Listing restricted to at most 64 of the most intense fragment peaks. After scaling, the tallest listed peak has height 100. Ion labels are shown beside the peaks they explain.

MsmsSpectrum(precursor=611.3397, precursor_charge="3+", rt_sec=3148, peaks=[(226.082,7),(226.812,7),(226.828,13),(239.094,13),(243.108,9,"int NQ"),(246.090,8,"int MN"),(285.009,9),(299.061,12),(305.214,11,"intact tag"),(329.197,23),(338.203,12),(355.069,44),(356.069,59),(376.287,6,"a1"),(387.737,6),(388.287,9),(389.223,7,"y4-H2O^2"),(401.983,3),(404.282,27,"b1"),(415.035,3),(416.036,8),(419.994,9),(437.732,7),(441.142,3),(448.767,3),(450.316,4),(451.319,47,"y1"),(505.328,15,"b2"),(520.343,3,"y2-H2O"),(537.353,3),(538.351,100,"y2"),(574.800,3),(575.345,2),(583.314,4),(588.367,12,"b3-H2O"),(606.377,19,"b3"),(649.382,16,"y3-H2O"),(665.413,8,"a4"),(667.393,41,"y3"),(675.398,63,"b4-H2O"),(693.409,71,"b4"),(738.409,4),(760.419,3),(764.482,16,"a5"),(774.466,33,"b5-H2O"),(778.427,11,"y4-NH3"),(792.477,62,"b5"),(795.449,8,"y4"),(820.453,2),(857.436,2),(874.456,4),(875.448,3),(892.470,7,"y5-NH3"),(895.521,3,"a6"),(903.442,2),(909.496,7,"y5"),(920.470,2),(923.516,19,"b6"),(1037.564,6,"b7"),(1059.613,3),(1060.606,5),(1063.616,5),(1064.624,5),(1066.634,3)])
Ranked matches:
- (+304.21)-VTTSVMNQESK(+304.21)	0.99
Mods: a TMTpro tag on the N-terminus and a TMTpro tag on K11 | Formula: C65[13C]14H136N16[15N]4O26S | Backbone bonds with an ion: 10 of 10 | From protein: Adenylate cyclase (cyaK, Q6MJX6) | Protein's organism: Bdellovibrio bacteriovorus

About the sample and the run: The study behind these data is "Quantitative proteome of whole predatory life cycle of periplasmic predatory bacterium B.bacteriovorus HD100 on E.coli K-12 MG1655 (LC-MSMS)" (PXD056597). The sample was taken from Bdellovibrio bacteriovorus HD100. Protease: trypsin. Note that the instrument was Orbitrap Fusion Lumos.